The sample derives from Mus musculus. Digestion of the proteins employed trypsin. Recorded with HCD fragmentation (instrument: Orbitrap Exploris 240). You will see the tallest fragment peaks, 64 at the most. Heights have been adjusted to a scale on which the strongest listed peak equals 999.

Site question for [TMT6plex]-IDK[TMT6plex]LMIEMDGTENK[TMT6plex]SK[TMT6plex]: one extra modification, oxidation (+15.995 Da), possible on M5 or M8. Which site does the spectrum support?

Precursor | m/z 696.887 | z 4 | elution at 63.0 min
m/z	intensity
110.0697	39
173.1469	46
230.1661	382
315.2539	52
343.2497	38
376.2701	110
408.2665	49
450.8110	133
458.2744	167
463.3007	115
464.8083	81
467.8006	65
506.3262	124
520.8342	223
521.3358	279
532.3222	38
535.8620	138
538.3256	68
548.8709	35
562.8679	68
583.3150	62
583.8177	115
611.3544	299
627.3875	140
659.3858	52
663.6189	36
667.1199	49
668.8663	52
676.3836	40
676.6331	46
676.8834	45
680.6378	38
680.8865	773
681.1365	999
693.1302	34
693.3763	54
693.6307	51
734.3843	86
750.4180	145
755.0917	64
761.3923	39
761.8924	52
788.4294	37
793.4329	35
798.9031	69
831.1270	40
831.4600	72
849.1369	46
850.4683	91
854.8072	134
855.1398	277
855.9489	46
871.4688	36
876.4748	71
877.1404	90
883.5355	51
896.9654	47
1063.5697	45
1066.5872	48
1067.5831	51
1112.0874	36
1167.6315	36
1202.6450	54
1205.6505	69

The site is M5, that is, [TMT6plex]-IDK[TMT6plex]LM[Oxidation]IEMDGTENK[TMT6plex]SK[TMT6plex]. With the modification on M5 there is a fit to b5(2+) at 538.3256, y9(2+) at 734.3843 and y10(2+) at 798.9031; with it on M8 there is not.

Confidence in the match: 99%
Interpreted peaks:
- tag ion, 230.17
- a1, 315.25
- b1, 343.25
- y1, 376.27
- b3(2+), 408.27
- b2, 458.27
- y2, 463.30
- b4(2+), 464.81
- y4(2+), 467.80
- y5(2+), 532.32
- b5(2+), 538.33
- y7(2+), 611.35
- b7(2+), 659.39
- y8(2+), 668.87
- parent-64(4+), 680.89
- parent-64(4+)+i, 681.14
- y9(2+), 734.38
- y10(2+), 798.90